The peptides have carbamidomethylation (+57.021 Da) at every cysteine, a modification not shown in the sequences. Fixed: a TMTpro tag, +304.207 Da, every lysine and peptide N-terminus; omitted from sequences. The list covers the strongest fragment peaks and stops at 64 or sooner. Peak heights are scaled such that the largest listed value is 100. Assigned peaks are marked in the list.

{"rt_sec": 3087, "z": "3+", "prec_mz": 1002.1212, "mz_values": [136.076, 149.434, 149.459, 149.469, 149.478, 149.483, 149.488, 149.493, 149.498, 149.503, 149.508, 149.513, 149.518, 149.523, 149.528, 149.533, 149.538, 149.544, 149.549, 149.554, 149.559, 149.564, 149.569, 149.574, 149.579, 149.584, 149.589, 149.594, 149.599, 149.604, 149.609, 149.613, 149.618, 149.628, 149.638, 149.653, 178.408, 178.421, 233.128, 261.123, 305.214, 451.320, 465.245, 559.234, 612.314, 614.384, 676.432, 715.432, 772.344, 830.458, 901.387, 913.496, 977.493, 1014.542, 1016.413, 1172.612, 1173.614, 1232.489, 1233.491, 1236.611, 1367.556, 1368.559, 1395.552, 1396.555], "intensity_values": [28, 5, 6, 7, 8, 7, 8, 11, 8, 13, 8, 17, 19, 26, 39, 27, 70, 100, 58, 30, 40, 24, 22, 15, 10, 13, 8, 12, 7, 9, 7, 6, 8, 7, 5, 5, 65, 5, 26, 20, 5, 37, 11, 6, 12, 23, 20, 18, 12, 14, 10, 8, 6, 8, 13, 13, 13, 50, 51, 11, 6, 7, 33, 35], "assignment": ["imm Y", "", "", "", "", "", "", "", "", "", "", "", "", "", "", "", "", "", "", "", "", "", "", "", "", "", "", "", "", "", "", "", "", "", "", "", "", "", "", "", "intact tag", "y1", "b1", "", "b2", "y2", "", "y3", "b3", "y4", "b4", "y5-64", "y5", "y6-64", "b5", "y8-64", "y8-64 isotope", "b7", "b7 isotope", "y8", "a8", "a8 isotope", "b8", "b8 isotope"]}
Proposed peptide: CFCEDTDYPYLGTTM(ox)DTYK, secure
PTMs: oxidation on M15
Molecular formula: C119[13C]14H196N24[15N]4O44S3
Theoretical neutral mass: 3003.3473 Da
Precursor mass error: -1.9 ppm
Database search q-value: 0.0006
Protein: Transferrin receptor protein 1 (TFRC, P02786)
Location: 556-574
Specificity: one end was not made by the enzyme
Order not fixed by the main ion series: T6-D7, P9-L11, G12-T14

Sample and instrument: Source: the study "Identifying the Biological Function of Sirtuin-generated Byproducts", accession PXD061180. Sample organism: Homo sapiens. Recorded for this sample: strain: HCT116; material: cell lysate; extract: soluble fraction after 48-58 °C heat gradient; multiplexed treatments: water control, O-acetyl-ADP-ribose, ADP-ribose, nicotinamide, NAD, AMP (1 mM each). The proteins underwent trypsin digestion. Mass spectrometer Orbitrap Fusion Lumos, fragmentation HCD.